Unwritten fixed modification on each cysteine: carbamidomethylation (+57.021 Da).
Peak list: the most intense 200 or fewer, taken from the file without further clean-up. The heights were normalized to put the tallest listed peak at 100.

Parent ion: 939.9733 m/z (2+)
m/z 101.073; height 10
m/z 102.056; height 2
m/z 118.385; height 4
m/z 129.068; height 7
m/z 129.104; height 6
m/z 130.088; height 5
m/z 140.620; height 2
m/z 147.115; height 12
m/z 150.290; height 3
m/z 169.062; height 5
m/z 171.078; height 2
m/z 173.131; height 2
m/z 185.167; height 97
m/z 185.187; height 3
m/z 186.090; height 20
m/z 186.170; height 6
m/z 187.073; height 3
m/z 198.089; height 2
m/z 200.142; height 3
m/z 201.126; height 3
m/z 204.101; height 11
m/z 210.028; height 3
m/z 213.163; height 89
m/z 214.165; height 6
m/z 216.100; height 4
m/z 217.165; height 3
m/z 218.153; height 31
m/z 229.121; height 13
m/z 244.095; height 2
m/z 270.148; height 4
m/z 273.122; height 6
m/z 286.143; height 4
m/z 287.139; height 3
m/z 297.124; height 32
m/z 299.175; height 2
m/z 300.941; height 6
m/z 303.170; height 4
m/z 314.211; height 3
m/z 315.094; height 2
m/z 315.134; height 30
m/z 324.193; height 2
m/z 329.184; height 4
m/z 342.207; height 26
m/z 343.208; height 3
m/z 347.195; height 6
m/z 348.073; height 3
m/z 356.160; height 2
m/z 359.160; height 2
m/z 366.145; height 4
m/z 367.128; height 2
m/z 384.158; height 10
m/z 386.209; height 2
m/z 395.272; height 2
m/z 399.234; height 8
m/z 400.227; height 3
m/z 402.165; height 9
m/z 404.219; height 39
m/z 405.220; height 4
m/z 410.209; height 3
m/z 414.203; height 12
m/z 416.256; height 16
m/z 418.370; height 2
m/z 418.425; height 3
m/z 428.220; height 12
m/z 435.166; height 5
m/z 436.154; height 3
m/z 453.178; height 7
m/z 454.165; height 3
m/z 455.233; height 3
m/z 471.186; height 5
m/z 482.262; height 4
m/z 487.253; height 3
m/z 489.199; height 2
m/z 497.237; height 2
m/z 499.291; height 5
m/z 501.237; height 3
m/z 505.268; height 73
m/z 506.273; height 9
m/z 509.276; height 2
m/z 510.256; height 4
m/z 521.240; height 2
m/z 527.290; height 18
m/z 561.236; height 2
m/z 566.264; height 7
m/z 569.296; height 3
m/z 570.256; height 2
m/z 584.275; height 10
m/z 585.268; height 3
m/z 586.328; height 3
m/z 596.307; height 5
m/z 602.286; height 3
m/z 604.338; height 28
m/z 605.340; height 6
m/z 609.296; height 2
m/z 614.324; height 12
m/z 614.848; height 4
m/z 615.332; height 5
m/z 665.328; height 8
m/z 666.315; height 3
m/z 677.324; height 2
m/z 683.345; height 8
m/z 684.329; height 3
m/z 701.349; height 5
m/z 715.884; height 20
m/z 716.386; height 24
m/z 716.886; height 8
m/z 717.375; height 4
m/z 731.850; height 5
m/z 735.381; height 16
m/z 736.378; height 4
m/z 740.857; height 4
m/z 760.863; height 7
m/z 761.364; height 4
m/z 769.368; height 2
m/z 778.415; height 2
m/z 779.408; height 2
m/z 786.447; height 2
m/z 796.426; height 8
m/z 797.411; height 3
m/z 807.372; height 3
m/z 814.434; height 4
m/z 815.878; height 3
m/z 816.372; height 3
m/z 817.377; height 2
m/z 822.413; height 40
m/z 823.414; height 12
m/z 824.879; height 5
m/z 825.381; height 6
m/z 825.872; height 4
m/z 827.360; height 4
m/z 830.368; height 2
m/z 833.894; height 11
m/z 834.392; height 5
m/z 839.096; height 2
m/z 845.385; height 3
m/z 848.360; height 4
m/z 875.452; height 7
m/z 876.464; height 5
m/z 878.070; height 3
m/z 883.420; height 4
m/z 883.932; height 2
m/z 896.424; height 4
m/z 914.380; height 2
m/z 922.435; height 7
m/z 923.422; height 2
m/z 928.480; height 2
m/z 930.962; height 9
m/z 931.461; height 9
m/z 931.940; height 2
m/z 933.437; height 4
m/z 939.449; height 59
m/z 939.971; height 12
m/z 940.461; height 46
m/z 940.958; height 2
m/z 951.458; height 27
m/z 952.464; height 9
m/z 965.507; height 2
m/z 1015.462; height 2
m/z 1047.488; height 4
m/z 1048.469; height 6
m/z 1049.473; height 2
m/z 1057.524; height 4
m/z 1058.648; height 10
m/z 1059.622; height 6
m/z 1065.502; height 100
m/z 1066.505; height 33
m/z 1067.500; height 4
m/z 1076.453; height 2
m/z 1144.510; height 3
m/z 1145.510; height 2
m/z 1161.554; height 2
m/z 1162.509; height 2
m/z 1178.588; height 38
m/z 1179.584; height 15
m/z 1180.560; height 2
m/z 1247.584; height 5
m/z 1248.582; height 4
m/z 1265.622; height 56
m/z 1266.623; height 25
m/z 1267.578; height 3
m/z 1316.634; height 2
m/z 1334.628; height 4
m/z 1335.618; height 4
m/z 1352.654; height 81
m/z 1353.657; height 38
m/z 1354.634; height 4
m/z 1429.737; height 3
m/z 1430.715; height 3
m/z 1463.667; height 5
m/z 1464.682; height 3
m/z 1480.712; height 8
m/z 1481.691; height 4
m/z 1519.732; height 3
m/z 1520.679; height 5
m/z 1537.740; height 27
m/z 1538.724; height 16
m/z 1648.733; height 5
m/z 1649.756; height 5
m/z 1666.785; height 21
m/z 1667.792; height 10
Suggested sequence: IVEGQSSINESMVTGEAK
Confidence in the match: 99%
Formula: C77H131N21O31S
Theoretical neutral mass: 1877.9041 Da
From protein: P-type Cu(+) transporter (RAK27_17005, A0AAW9JU17)
Protein positions: 213-230
Observed mass: 1877.932 Da
Fragment ions: y1 at 147.115, y2 at 218.153, y3 at 347.195, y4 at 404.219, y5 at 505.268, y6 at 604.338, y7 at 735.381, y8 at 822.413, y9 at 951.458, y10 at 1065.502, y11 at 1178.588, y12 at 1265.622, y13 at 1352.654, y14 at 1480.712, y14++ at 740.857, y15 at 1537.740, y15++ at 769.368, y16 at 1666.785, y16++ at 833.894, b2 at 213.163, b3 at 342.207, b5 at 527.290, b6 at 614.324, b7 at 701.349, b8 at 814.434, b9 at 928.480, b10 at 1057.524, y1-H2O at 129.104, y1-NH3 at 130.088, y2-H2O at 200.142, y2-NH3 at 201.126, y3-H2O at 329.184, y4-H2O at 386.209, y5-H2O at 487.253, y6-H2O at 586.328, y7-H2O at 717.375, y10-H2O at 1047.488, y10-NH3 at 1048.469, y11-NH3 at 1161.554, y14-H2O++ at 731.850, y15-H2O at 1519.732, y15-NH3++ at 760.863, y16-NH3++ at 825.381, b3-H2O at 324.193, b5-H2O at 509.276, b6-H2O at 596.307, b7-H2O at 683.345, b7-NH3 at 684.329, b8-H2O at 796.426, b8-NH3 at 797.411, a2 at 185.167, a3 at 314.211, a5 at 499.291, a8 at 786.447, precursor-H2O++ at 930.962, precursor++ at 939.971, int EG-H2O at 169.062, int GQ at 186.090, int EG at 187.073, int QS-H2O at 198.089, int QS at 216.100, int VE at 229.121, int NE at 244.095, int GQS at 273.122, int VEG at 286.143, int EGQ-H2O at 297.124, int EGQ at 315.134, int TGEA at 359.160, int EGQS at 402.165, int VEGQ at 414.203, imm. Q at 101.073, imm. E at 102.056, a2 isotope at 186.170, b2 isotope at 214.165, b3 isotope at 343.208, y4 isotope at 405.220, y5 isotope at 506.273, y6 isotope at 605.340, b6 isotope at 615.332, y15-NH3++ isotope at 761.364, y8 isotope at 823.414, y16++ isotope at 834.392, precursor-H2O++ isotope at 931.461, y9 isotope at 952.464, y10-NH3 isotope at 1049.473, y10 isotope at 1066.505, y10 2nd isotope at 1067.500, y11 isotope at 1179.584, y12 isotope at 1266.623, y13 isotope at 1353.657, y16 isotope at 1667.792

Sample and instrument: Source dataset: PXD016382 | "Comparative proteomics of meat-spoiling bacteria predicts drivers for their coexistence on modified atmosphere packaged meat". Experimental condition: material: bacterial cells; medium: meat simulation medium; time: exponential growth phase. Enzyme: trypsin. Which instrument and fragmentation? Q Exactive HF-X and HCD.